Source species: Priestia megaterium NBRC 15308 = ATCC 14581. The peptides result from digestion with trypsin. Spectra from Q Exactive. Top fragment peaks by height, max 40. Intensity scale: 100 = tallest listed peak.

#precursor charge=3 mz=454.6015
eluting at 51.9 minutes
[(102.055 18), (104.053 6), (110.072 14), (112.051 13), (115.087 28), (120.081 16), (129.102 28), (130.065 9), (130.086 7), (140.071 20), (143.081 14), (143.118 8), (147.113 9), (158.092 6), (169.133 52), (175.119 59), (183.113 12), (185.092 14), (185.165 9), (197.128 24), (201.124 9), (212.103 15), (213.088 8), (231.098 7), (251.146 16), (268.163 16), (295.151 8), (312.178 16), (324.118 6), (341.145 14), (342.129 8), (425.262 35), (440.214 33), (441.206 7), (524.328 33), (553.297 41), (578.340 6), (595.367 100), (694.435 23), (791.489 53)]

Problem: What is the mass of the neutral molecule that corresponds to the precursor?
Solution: The expression (m/z − 1.00728) × 3 evaluates to 1360.783 Da.

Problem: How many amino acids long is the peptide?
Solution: Length: 12 residues.

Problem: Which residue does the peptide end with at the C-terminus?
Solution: Residue: arginine (R).

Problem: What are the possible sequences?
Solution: QTEVLPVAVLHR
Assignment confidence: very strong
Runners-up: none found

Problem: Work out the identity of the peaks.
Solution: 595.367 is y5; 175.119 is y1; 791.489 is y7; 169.133 is int PV-CO; 553.297 is b5-H2O; 425.262 is y3; 524.328 is y4; 440.214 is b4-H2O; 197.128 is int PV; 694.435 is y6; 102.055 is immonium E; 268.163 is int PVA; 312.178 is y2; 212.103 is b2-H2O; 341.145 is b3-H2O; 110.072 is immonium H; 213.088 is b2-NH3; 342.129 is b3-NH3; 295.151 is y2-NH3; 231.098 is int TE; 578.340 is y5-NH3; 158.092 is y1-NH3

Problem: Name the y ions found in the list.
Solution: y1, y2, y3, y4, y5, y6 and y7.

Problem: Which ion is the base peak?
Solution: m/z 595.367 is identified as y5, representing the last 5 residues (AVLHR), charge 1+.

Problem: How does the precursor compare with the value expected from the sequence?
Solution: Error 0.0 ppm vs. calculated m/z 454.6015.

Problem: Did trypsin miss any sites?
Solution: No site was missed.